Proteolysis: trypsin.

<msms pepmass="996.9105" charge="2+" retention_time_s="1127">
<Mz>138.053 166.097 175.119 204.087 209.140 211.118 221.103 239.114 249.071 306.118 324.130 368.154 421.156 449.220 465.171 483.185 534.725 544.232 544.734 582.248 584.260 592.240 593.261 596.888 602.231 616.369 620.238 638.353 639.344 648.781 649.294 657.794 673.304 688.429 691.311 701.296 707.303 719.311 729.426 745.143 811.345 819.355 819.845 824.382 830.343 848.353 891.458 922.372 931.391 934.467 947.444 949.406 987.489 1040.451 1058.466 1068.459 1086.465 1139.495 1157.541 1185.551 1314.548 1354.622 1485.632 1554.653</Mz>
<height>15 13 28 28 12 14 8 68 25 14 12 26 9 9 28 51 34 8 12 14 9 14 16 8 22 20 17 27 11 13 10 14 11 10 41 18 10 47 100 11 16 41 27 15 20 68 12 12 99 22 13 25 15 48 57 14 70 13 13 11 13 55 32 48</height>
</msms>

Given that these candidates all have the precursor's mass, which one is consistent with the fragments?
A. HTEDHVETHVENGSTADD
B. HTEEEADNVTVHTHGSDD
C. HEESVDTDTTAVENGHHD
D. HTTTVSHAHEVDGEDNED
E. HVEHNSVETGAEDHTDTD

Answer: A, HTEDHVETHVENGSTADD. Matched b and y ions: 15 for A, 4 for B, 3 for C, 1 for D and 0 for E.

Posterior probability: 0.99
Fragment matches: 931.391 b8-H2O; 1086.465 b9; 848.353 b7; 239.114 b2; 1058.466 a9; 483.185 b4; 1554.653 b14-H2O; 719.311 b6; 691.311 a6; 534.725 b9-H2O^2; 1485.632 b13; 465.171 b4-H2O; 368.154 b3; 949.406 b8; 249.071 y2; 602.231 b5-H2O; 830.343 b7-H2O; 701.296 b6-H2O; 620.238 b5; 593.261 b10^2; 657.794 b11^2; 1068.459 b9-H2O; 211.118 a2; 648.781 b11-H2O^2; 1314.548 b11; 1157.541 a10; 1185.551 b10; 584.260 b10-H2O^2; 421.156 y4; 221.103 b2-H2O